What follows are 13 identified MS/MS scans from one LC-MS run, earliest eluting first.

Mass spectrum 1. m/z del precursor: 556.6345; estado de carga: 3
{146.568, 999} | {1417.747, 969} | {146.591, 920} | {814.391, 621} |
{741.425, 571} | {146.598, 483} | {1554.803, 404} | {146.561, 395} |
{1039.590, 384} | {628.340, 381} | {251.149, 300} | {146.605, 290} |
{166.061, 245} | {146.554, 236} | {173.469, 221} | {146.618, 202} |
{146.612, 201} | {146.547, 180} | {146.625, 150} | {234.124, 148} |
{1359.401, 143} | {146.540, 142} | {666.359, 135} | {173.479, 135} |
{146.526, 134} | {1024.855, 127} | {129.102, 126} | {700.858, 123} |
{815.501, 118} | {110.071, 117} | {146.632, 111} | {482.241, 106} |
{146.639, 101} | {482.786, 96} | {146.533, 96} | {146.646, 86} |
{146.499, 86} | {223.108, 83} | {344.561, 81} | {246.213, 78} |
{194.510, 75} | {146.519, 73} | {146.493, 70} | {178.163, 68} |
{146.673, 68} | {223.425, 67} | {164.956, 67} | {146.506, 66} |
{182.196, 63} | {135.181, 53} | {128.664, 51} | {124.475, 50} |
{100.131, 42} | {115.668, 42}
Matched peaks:
628.340,y5
741.425,y6
1039.590,y9
1417.747,y12
1554.803,y13
251.149,b2
814.391,b7
129.102,y1-H2O
482.786,y8-H2O 2+
700.858,y12-NH3 2+
110.071,immonium H
Interpretation: IHSYQGQIISHEKK (probable)

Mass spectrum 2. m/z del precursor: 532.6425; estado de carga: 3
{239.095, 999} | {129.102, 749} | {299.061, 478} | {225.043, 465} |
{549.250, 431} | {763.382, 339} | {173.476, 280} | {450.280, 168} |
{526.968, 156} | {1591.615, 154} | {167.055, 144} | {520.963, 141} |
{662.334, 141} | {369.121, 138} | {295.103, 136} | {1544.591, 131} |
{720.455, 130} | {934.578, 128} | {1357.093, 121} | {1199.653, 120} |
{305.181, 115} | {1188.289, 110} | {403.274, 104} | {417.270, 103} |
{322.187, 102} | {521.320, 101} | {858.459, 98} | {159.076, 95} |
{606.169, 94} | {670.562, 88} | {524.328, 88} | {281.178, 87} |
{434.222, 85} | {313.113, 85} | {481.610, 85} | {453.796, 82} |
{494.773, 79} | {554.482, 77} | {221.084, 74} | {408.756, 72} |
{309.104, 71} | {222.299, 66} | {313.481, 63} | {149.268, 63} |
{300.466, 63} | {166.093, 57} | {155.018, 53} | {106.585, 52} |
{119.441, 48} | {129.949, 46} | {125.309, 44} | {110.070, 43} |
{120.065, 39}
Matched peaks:
120.065,y1
305.181,y3
434.222,y4
549.250,y5
662.334,y6
763.382,y7
450.280,b4
720.455,b7
417.270,b8 2+
934.578,b9
159.076,y2-H2O
858.459,y8-H2O
281.178,b5-NH3 2+
408.756,b8-NH3 2+
526.968,p-NH3 3+
322.187,int. ALH
110.070,immonium H
Interpretation: KALHKAALTIDEKGT (secure)

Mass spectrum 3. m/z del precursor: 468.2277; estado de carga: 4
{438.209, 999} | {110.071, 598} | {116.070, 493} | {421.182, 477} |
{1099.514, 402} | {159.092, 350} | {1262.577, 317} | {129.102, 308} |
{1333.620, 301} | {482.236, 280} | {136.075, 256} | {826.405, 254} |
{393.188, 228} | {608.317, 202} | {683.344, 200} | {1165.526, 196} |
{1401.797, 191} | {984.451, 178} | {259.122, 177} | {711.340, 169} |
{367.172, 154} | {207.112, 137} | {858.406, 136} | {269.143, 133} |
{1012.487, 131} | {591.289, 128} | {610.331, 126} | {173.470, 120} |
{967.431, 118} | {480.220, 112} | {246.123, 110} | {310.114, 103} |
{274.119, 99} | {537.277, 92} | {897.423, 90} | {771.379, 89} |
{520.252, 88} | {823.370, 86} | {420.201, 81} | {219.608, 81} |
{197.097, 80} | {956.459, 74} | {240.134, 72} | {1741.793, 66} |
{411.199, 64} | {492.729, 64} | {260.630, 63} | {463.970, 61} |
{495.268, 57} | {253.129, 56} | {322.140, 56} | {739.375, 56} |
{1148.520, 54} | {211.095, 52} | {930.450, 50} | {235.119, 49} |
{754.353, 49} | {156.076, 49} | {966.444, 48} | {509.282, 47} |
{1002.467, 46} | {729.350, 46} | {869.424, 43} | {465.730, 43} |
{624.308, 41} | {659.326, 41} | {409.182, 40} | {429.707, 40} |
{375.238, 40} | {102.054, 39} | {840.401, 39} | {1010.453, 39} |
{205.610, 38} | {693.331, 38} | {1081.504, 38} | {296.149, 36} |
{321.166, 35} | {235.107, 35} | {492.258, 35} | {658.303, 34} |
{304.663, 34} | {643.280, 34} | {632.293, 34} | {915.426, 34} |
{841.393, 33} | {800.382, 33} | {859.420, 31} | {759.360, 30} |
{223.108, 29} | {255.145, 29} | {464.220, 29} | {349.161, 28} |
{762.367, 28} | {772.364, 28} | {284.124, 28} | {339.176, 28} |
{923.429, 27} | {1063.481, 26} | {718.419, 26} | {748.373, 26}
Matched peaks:
116.070,y1
253.129,y2
411.199,y4
482.236,y5
610.331,y6
739.375,y7
826.405,y8
1012.487,y9
1099.514,y10
367.172,y10 3+
1262.577,y11
1333.620,y12
1741.793,y16
438.209,b4
219.608,b4 2+
537.277,b5
269.143,b5 2+
608.317,b6
304.663,b6 2+
771.379,b7
858.406,b8
429.707,b8 2+
235.119,y2-H2O
393.188,y4-H2O
197.097,y4-H2O 2+
464.220,y5-H2O
1081.504,y10-H2O
658.303,y12-H2O 2+
284.124,b3-NH3
420.201,b4-H2O
421.182,b4-NH3
211.095,b4-NH3 2+
520.252,b5-NH3
260.630,b5-NH3 2+
591.289,b6-NH3
296.149,b6-NH3 2+
754.353,b7-NH3
840.401,b8-H2O
841.393,b8-NH3
800.382,b15-H2O 2+
509.282,a5
463.970,p-NH3 4+
207.112,int. AY-CO
235.107,int. AY
246.123,int. SW-CO
274.119,int. SW
310.114,int. GDH
322.140,int. AYS
409.182,int. GDHV
102.054,immonium E
110.071,immonium H
136.075,immonium Y
159.092,immonium W
Interpretation: KGDHVAYSWSEKAGTHP (secure)

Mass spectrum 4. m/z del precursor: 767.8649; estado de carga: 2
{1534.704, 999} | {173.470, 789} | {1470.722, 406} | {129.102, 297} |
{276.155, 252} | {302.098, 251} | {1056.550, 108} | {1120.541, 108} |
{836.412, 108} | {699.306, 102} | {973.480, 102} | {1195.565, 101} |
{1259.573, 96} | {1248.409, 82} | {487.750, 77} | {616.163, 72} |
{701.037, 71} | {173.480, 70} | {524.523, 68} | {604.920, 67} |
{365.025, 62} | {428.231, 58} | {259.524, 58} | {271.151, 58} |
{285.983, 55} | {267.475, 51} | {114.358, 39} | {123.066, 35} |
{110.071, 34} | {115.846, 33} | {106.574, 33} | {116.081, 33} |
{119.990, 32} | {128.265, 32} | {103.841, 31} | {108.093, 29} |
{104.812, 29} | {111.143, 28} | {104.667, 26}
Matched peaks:
276.155,y2
836.412,y7
973.480,y8
1120.541,y9
302.098,b3
699.306,b6
1259.573,b11
1056.550,y9-CH4SO
1195.565,b11-CH4SO
110.071,immonium H
Interpretation: GDEIFHVDM(ox)AKKE (probable)

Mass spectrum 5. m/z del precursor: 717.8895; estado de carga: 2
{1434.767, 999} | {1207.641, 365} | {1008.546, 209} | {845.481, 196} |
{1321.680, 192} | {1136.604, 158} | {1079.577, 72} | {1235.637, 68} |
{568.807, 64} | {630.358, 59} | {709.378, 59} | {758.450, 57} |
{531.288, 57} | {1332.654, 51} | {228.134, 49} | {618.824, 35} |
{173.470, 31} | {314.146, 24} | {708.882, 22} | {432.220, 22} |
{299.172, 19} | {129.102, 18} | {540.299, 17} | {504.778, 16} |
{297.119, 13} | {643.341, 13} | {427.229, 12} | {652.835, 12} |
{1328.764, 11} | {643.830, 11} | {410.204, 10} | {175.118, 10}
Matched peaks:
175.118,y1
432.220,y3
531.288,y4
630.358,y5
758.450,y6
845.481,y7
1008.546,y8
504.778,y8 2+
1079.577,y9
540.299,y9 2+
1136.604,y10
568.807,y10 2+
1207.641,y11
1321.680,y12
228.134,b2
299.172,b3
427.229,b5
652.835,y12-NH3 2+
410.204,b5-NH3
708.882,p-H2O 2+
709.378,p-NH3 2+
1434.767,p
314.146,int. NAGA
Interpretation: LNAGAYSKVVQER (secure)

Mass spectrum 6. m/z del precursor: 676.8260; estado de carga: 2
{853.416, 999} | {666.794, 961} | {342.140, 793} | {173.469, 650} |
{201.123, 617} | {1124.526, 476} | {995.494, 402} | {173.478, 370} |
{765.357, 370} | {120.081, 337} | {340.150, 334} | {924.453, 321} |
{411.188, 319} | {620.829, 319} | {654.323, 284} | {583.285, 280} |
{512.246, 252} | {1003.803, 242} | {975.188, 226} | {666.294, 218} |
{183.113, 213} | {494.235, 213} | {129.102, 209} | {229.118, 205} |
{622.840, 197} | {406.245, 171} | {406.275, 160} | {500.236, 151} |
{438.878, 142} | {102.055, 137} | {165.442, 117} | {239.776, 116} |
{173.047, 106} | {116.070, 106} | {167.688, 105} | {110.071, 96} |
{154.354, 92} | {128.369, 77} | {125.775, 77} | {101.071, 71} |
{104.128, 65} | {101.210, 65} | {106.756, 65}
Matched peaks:
342.140,y3
512.246,y5
583.285,y6
654.323,y7
853.416,y9
924.453,y10
995.494,y11
1124.526,y12
229.118,b2
500.236,b5
494.235,y5-H2O
765.357,y8-NH3
340.150,b3-H2O
411.188,b4-H2O
102.055,a1
201.123,a2
101.071,immonium Q
110.071,immonium H
Interpretation: EVEAAAQAAGIHDA (secure)

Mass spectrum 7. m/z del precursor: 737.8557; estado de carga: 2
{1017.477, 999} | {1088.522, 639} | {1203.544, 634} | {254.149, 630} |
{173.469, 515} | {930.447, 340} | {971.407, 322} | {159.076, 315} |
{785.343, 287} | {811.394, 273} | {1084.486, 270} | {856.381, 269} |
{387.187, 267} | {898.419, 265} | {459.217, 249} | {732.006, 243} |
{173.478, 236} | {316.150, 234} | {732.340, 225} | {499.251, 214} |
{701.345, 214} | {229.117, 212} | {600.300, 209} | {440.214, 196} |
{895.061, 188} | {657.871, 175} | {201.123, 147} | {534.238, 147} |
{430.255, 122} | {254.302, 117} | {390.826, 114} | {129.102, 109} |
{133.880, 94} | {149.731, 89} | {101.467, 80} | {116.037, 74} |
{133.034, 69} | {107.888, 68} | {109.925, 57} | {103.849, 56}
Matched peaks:
499.251,y4
600.300,y5
701.345,y6
930.447,y8
1017.477,y9
1088.522,y10
1203.544,y11
159.076,b2
387.187,b4
811.394,y7-H2O
254.149,b3-H2O
440.214,b5-H2O
201.123,int. SL
229.117,int. LD
316.150,int. SLD
Interpretation: ASLDASTQTTHELT (secure)

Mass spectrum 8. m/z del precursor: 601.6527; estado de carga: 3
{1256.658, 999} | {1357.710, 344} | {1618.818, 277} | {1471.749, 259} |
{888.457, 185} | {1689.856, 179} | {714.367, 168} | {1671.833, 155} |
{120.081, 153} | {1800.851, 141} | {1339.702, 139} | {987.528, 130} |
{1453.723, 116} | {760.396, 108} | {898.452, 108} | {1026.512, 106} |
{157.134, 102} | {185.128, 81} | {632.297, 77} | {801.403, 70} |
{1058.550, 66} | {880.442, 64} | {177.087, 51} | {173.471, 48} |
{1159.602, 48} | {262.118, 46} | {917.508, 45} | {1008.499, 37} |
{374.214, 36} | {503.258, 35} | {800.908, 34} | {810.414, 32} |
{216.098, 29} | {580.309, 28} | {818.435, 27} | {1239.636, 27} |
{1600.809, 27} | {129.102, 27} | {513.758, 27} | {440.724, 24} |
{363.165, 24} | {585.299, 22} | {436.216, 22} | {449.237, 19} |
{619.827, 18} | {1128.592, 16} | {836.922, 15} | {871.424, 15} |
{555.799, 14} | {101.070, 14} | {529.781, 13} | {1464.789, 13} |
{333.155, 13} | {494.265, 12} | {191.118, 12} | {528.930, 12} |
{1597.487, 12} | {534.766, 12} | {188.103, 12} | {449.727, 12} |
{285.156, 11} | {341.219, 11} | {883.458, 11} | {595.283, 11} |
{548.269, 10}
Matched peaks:
374.214,y3
503.258,y4
632.297,y5
760.396,y6
888.457,y7
987.528,y8
494.265,y8 2+
1058.550,y9
529.781,y9 2+
1159.602,y10
580.309,y10 2+
1256.658,y11
1357.710,y12
1471.749,y13
1618.818,y14
1689.856,y15
185.128,b2
871.424,y7-NH3
436.216,y7-NH3 2+
1239.636,y11-NH3
619.827,y11-H2O 2+
1339.702,y12-H2O
1453.723,y13-H2O
1600.809,y14-H2O
800.908,y14-H2O 2+
801.403,y14-NH3 2+
1671.833,y15-H2O
836.922,y15-NH3 2+
157.134,a2
188.103,int. NT-CO
216.098,int. NT
262.118,int. FN
333.155,int. AFN
363.165,int. FNT
101.070,immonium Q
120.081,immonium F
Interpretation: IAFNTPTAVQKEEARQ (secure)

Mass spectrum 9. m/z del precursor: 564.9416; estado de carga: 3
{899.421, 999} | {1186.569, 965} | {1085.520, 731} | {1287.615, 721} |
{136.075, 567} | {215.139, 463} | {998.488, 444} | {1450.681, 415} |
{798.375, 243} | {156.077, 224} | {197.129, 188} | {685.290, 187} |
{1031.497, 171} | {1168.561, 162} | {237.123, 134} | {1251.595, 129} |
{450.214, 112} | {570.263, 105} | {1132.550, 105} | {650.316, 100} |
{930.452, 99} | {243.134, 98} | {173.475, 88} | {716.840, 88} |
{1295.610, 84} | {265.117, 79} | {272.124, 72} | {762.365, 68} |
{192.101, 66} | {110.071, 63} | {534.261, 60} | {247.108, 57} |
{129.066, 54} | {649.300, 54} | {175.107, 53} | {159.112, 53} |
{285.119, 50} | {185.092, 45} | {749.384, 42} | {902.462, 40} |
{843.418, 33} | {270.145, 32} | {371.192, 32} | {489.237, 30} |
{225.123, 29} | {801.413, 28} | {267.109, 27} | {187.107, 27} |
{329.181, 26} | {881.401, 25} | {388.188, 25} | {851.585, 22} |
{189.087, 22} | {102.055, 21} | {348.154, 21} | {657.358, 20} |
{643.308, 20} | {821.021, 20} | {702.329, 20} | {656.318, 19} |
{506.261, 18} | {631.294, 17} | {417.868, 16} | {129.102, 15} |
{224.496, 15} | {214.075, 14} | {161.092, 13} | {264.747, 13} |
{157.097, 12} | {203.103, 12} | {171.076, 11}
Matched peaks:
156.077,y1
285.119,y2
570.263,y4
685.290,y5
798.375,y6
899.421,y7
450.214,y7 2+
998.488,y8
1085.520,y9
1186.569,y10
1287.615,y11
1450.681,y12
243.134,b2
267.109,y2-H2O
534.261,y9-H2O 2+
1168.561,y10-H2O
716.840,y12-H2O 2+
225.123,b2-H2O
388.188,b3-H2O
489.237,b4-H2O
102.055,a1
215.139,a2
159.112,int. SV-CO
161.092,int. TS-CO
171.076,int. TS-H2O
175.107,int. TT-CO
185.092,int. TT-H2O
187.107,int. SV
189.087,int. TS
203.103,int. TT
237.123,int. YT-CO
247.108,int. YT-H2O
265.117,int. YT
110.071,immonium H
136.075,immonium Y
Interpretation: EIYTTSVTLDREEH (secure)

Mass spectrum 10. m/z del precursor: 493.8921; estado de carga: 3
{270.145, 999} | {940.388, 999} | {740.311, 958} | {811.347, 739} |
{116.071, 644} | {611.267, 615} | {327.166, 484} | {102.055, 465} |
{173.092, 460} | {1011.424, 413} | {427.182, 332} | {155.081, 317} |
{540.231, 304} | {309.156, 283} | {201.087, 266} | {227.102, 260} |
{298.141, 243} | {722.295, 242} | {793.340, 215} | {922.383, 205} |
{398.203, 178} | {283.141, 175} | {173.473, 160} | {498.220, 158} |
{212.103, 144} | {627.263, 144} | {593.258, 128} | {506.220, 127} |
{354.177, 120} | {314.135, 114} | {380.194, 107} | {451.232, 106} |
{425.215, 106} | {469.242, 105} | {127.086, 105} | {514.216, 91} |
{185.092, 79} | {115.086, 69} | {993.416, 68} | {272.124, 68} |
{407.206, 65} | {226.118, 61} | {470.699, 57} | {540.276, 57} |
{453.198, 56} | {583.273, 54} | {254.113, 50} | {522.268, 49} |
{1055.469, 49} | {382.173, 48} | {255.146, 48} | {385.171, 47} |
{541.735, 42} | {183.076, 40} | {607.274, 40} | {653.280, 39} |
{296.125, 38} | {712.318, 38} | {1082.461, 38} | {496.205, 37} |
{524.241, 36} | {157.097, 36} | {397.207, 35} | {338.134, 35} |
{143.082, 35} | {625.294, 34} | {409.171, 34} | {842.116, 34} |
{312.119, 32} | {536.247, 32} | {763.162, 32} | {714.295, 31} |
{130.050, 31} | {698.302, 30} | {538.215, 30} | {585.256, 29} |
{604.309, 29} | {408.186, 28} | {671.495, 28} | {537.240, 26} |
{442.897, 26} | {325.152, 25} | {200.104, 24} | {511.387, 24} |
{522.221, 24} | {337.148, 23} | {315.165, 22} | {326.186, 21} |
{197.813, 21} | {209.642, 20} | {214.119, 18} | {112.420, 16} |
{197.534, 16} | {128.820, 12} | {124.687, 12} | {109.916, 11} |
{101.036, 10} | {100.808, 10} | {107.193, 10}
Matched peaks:
116.071,y1
173.092,y2
270.145,y3
327.166,y4
398.203,y5
469.242,y6
540.276,y7
185.092,b2
314.135,b3
540.231,b5
611.267,b6
740.311,b7
811.347,b8
940.388,b9
1011.424,b10
1082.461,b11
155.081,y2-H2O
309.156,y4-H2O
296.125,b3-H2O
522.221,b5-H2O
593.258,b6-H2O
722.295,b7-H2O
793.340,b8-H2O
922.383,b9-H2O
993.416,b10-H2O
157.097,a2
583.273,a6
712.318,a7
115.086,int. AA-CO
143.082,int. AA
183.076,int. EA-H2O
200.104,int. AAG
201.087,int. EA
212.103,int. GPG
214.119,int. AAA
226.118,int. AGP
227.102,int. PE
254.113,int. AEA-H2O
272.124,int. AEA
283.141,int. AGPG
298.141,int. PEA
427.182,int. EPEA
453.198,int. PEPE
498.220,int. PEAEA
627.263,int. PEAEAE
653.280,int. PEPEAE
102.055,immonium E
Interpretation: SPEPEAEAEAAAGPGP (secure)

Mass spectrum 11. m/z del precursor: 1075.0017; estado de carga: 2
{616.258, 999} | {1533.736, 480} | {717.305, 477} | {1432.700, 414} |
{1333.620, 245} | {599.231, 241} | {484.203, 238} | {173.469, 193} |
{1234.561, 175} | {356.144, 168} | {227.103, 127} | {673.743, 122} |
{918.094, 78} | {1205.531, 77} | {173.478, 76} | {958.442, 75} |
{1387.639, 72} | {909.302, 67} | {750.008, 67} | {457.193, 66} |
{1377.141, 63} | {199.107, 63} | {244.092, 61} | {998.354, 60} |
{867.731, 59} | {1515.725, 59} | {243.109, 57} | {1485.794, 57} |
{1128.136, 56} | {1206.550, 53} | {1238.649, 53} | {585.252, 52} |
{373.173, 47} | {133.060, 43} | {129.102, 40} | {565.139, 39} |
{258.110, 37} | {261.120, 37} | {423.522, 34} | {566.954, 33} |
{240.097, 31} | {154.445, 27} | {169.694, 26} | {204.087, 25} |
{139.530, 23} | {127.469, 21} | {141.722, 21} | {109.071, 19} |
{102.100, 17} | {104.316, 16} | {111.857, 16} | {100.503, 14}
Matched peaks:
133.060,y1
261.120,y2
616.258,y5
717.305,y6
958.442,b10
1234.561,b12
1333.620,b13
1432.700,b14
1533.736,b15
243.109,y2-H2O
244.092,y2-NH3
599.231,y5-NH3
1515.725,b15-H2O
199.107,int. TP
227.103,int. PE
240.097,int. EQ-H2O
258.110,int. EQ
356.144,int. PEE
457.193,int. TPEE
484.203,int. PEEQ
Interpretation: KPPSSGTSSEFEVVTPEEQN (probable)

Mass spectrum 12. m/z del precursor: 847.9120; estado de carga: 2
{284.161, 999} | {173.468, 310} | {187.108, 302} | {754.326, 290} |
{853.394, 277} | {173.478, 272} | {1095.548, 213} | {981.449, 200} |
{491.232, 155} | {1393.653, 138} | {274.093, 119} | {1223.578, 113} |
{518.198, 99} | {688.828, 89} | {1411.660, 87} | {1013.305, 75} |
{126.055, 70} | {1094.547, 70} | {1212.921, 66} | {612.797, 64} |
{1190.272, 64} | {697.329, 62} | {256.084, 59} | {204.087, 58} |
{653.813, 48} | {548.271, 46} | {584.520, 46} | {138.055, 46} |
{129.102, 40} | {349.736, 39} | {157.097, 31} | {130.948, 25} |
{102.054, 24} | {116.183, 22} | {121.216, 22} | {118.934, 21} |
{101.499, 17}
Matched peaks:
187.108,y2
284.161,y3
518.198,b5
754.326,b7
853.394,b8
981.449,b9
491.232,b9 2+
1094.547,b10
1223.578,b11
1411.660,b13
653.813,b12-H2O 2+
1393.653,b13-H2O
697.329,b13-H2O 2+
102.054,immonium E
Interpretation: (pyro)-QGPHDVHVQIETSPPA (secure)

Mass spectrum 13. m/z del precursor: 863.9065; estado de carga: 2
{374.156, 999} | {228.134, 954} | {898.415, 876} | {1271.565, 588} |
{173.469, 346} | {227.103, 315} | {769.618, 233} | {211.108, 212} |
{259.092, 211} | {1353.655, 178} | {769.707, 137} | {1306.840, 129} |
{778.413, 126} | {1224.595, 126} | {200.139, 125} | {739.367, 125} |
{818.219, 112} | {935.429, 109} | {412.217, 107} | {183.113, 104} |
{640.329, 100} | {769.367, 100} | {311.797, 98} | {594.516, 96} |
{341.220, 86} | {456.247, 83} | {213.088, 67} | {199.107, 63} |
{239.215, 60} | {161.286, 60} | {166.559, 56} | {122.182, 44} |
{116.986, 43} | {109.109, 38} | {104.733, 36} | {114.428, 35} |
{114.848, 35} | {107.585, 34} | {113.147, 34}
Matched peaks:
374.156,y3
1271.565,y11
228.134,b2
341.220,b3
456.247,b4
739.367,b7
1353.655,b12
259.092,y2-H2O
211.108,b2-NH3
200.139,a2
199.107,int. EP-CO
213.088,int. DP
227.103,int. EP
412.217,int. PDAK
640.329,int. PDAKVE
Interpretation: LNIDPDAKVEEEPEE (probable)

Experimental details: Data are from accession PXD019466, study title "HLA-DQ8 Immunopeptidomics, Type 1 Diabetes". Species sampled: Homo sapiens. Cells lysed, HLA-DQ purified with anti-DQ antibody (SPV-L3), peptides eluted with acetic acid, RP-HPLC fractionated, concatenated fractions analysed by nanoLC on Orbitrap Fusion, data-dependent acquisition. Sample conditions: material: B lymphoblastoid cells (EBV-transformed), HLA-DQ8 immunopurified peptides; extract: anti-HLA-DQ immunoaffinity, acid elution. No protease step here; the peptides were measured undigested. Instrument | Orbitrap Fusion.